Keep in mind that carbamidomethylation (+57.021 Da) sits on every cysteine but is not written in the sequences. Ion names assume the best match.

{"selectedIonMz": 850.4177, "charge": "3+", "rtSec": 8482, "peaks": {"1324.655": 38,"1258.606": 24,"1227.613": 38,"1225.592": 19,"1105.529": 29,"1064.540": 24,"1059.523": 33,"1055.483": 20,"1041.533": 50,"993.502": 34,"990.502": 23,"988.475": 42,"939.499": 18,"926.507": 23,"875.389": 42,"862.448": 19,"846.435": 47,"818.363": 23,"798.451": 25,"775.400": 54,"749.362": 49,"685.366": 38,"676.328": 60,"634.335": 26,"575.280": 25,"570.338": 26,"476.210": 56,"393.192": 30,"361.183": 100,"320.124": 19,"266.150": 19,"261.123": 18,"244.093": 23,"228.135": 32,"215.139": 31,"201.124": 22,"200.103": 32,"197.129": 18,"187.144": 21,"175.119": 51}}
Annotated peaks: [(175.119, "y1+"), (201.124, "int VT"), (228.135, "b3+"), (244.093, "int NE"), (261.123, "int PY"), (320.124, "int GFD"), (361.183, "y3+"), (476.210, "y4+"), (575.280, "y5+"), (676.328, "y6+"), (775.400, "y7+"), (846.435, "y8+"), (993.502, "y9+"), (1064.540, "y10+"), (1225.592, "b11+"), (1227.613, "y11+"), (1324.655, "y12+")]
Interpretation: AVGFDLEIHNEPYAFAVTVN[+0.9840]GER
Match confidence: 99%
Mods: deamidation on N20 | Chemical formula: C115H169N29O37 | Calculated monoisotopic mass: 2548.2234 Da | Mass error: +3.1 ppm | Intensity explained: 50% | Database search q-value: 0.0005 | Stretches of unproven order: A1-G3, F4-E11, G21-E22

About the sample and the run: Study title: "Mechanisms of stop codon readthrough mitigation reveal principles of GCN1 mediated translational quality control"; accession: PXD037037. Organisms in this study: Caenorhabditis elegans and Homo sapiens. The digest was prepared with trypsin. The peptide ions were fragmented by HCD; the mass spectrometer was Q Exactive HF.